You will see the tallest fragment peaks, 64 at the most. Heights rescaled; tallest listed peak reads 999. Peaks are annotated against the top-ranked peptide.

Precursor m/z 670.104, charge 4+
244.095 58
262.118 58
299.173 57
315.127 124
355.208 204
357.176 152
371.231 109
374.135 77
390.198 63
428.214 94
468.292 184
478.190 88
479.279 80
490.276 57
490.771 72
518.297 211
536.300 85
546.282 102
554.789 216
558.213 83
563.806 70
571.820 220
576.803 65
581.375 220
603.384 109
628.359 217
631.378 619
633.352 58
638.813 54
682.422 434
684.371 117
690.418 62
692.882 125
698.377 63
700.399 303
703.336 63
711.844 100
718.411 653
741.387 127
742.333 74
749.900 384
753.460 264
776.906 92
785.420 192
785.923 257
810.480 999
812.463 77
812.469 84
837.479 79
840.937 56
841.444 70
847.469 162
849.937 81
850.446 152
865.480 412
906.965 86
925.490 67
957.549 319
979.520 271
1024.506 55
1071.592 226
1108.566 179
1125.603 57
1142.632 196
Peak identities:
y(8)	810.480
b(6)	718.411
b(5)	631.378
y(6)	682.422
b(7)	865.480
y(14)^2	749.900
y(9)	957.549
b(6)-18	700.399
b(8)	979.520
y(7)	753.460
y(15)^2+i	785.923
y(10)	1071.592
y(5)	581.375
y(11)^2	571.820
y(12)^2	628.359
b(9)^2	554.789
b(4)	518.297
y(3)	355.208
y(11)	1142.632
y(15)^2	785.420
y(4)	468.292
b(9)	1108.566
b(7)-18	847.469
internal NEL	357.176
y(16)^2+i	850.446
y(14)-17^2	741.387
y(13)^2	692.882
internal NEA	315.127
y(13)-17^2	684.371
b(3)	371.231
a(5)	603.384
b(12)^2	711.844
internal ANEL	428.214
y(15)-17^2	776.906
internal SFNE	478.190
y(17)^2	906.965
y(10)^2	536.300
y(16)^2	849.937
y(9)^2	479.279
y(16)-18^2+i	841.444
b(12)-17^2	703.336
a(6)	690.418
internal FN	262.118
internal LAN	299.173
y(11)-17	1125.603
y(16)-18^2	840.937
b(11)-17^2	638.813
Possible identities:
  KIEFLSFNEANELANFGATILHAK [0.99]
PTMs: none
Chemical formula: C123H189N31O36
Calculated monoisotopic mass: 2676.3912 Da
Share of listed intensity explained: 89%
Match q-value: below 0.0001
Residues the ladder does not order: K1-E3, H22-K24

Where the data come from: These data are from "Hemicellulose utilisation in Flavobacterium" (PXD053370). Sample source (organism): Flavobacterium sp. F52. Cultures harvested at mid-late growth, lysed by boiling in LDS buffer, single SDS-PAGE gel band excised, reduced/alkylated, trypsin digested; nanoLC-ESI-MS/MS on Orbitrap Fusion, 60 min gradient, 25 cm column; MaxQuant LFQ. Protein digestion was performed with trypsin. Instrument | Orbitrap Fusion.